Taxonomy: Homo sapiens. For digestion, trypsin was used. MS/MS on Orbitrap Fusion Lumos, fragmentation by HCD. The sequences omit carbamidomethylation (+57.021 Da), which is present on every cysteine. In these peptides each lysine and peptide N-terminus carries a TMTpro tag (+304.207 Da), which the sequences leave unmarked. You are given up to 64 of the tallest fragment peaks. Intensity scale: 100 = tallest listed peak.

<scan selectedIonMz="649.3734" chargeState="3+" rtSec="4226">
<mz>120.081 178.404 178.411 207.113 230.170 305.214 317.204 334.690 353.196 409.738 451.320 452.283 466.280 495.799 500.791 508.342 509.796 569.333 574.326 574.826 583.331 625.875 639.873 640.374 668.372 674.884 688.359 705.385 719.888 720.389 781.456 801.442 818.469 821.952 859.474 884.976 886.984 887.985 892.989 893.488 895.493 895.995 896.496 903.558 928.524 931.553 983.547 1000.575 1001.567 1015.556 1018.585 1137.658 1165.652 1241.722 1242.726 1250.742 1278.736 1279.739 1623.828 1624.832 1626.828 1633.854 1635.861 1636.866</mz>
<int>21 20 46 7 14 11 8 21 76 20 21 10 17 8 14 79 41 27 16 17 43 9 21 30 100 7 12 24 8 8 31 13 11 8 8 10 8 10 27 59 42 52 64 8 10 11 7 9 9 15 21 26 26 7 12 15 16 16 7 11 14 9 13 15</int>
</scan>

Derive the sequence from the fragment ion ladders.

The neutral mass of the precursor (m/z 649.3734, 3+) is 1945.098 Da.

y series, reading in from the C-terminus, initial value water plus a proton (19.018):
y1 451.320: +432.302 = K(+304.21)
y2 508.342: +57.022 = G
y3 668.372: +160.030 = C(+57.02)
y4 781.456: +113.084 = L/I
y5 928.524: +147.068 = F
y6 1015.556: +87.032 = S
y8 1241.722: +226.166 = possibly L/I + L/I
Last y ion to MH+: 704.38 = an unassigned stretch

b series read N-terminus first; origin at a proton (1.007):
b 705.385: +704.378 = an unassigned stretch
b 818.469: +113.084 = L/I
b 931.553: +113.084 = L/I
b 1018.585: +87.032 = S
b 1165.652: +147.067 = F
b 1278.736: +113.084 = L/I
Mass difference, last b ion to MH+ minus H2O: 649.36 = an unassigned stretch

The steps fix [gap 704.378]LLSFLCGK, where a mass stands for residues that they leave open. L stands for leucine or isoleucine, which have the same mass.

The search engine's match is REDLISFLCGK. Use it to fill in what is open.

704.378 Da is (tmtpro)-RED, whose residues add up to 704.378.
Total: 1945.095 Da calculated, 1945.098 Da from the precursor.

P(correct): 99%
Peak assignments: 668.372 -> y3, 508.342 -> y2, 353.196 -> b3^2, 583.331 -> b7^2, 509.796 -> b6^2, 781.456 -> y4, 640.374 -> b8^2 iso1, 1165.652 -> b7, 1137.658 -> a7, 705.385 -> b3, 334.690 -> y3^2, 120.081 -> immonium F, 451.320 -> y1, 1018.585 -> b6, 639.873 -> b8^2, 409.738 -> b4^2, 466.280 -> b5^2, 574.826 -> b7-18^2 iso1, 574.326 -> b7-18^2, 1279.739 -> b8 iso1, 1278.736 -> b8, 1015.556 -> y6, 1250.742 -> a8, 500.791 -> b6-18^2, 801.442 -> b4-17, 688.359 -> b3-17, 305.214 -> cleaved tag, 818.469 -> b4, 931.553 -> b5, 928.524 -> y5, 1001.567 -> b6-17, 1000.575 -> b6-18, 903.558 -> a5, 720.389 -> b9^2 iso1, 719.888 -> b9^2, 1241.722 -> y8